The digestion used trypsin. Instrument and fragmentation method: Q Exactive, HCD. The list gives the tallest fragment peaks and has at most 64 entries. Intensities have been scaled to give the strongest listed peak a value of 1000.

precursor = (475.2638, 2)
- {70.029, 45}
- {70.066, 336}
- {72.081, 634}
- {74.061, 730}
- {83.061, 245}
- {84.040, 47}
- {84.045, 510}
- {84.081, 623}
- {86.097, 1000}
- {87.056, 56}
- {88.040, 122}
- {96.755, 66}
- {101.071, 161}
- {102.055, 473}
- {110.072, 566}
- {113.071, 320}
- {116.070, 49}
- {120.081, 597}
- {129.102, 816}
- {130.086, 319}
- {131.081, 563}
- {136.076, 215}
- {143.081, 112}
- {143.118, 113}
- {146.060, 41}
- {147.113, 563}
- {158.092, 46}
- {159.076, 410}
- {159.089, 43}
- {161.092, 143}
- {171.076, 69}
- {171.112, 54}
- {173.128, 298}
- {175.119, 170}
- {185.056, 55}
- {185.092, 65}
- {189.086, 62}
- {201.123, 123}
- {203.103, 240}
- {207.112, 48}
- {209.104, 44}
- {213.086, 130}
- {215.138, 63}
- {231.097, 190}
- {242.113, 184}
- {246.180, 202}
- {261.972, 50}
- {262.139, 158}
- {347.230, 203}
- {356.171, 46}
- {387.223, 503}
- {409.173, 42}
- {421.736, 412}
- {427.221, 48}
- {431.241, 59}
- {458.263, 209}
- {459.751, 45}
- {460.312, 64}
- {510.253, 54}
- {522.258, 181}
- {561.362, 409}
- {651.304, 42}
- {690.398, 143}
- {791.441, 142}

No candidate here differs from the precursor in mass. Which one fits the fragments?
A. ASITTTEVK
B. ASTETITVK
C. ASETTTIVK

Option B. Matched fragment ions of the b and y series: 4 for A, 8 for B and 6 for C.

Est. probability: 99%
Interpreted peaks:
72.08 → V immonium
74.06 → T immonium
84.05 → E-H2O immonium
84.08 → K-NH3 immonium
86.10 → L/I immonium
102.06 → E immonium
129.10 → y1-H2O
130.09 → y1-NH3
131.08 → a2
147.11 → y1
159.08 → b2
242.11 → b3-H2O
246.18 → y2
347.23 → y3
387.22 → y7-H2O(2+)
460.31 → y4
561.36 → y5
690.40 → y6
791.44 → y7